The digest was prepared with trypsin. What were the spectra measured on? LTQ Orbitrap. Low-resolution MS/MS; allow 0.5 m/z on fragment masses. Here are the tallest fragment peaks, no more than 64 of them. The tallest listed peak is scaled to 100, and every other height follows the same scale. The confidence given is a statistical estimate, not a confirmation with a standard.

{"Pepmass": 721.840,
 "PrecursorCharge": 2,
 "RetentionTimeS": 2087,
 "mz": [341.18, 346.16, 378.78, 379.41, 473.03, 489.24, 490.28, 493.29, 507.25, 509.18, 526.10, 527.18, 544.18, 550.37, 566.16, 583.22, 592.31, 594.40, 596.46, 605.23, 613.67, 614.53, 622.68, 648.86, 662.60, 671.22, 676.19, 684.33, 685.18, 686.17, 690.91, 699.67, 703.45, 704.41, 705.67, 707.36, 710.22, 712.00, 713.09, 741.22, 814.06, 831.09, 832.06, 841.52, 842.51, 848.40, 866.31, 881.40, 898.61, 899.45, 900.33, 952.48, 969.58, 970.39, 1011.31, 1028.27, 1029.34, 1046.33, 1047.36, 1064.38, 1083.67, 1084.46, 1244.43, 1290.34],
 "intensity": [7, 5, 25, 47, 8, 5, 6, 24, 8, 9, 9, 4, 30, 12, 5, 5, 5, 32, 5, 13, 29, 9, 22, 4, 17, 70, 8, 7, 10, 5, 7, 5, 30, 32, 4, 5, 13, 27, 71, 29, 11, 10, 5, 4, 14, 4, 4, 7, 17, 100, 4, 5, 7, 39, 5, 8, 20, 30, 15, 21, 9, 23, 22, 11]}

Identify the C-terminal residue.
Lysine [K].

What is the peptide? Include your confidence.
TPC[+57.0215]NAGTFSQPEK[+6.0201] [very strong, 99%]

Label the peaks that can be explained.
341.18 = b3-18, 379.41 = y3, 473.03 = b4, 489.24 = y4-18, 490.28 = y4-17, 507.25 = y4, 526.10 = b5-18, 544.18 = b5, 583.22 = b6-18, 594.40 = y5, 622.68 = y11^2, 671.22 = y12^2, 684.33 = b7-18, 685.18 = b7-17, 686.17 = b7-17 M+1, 713.09 = parent-18^2, 741.22 = y6, 842.51 = y7, 881.40 = y8-18, 899.45 = y8, 900.33 = y8 M+1, 952.48 = y9-18, 970.39 = y9, 1046.33 = b10-18, 1064.38 = b10, 1084.46 = y10, 1244.43 = y11, 1290.34 = b12

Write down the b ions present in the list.
b4, b5, b10 and b12.

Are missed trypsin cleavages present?
There are none.

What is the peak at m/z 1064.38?
Assignment for m/z 1064.38: b10, i.e. the first 10 residues (TPCNAGTFSQ), charge 1+.

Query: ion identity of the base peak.
The signal at m/z 899.45 is annotated y8: the last 8 residues (GTFSQPEK), charge 1+.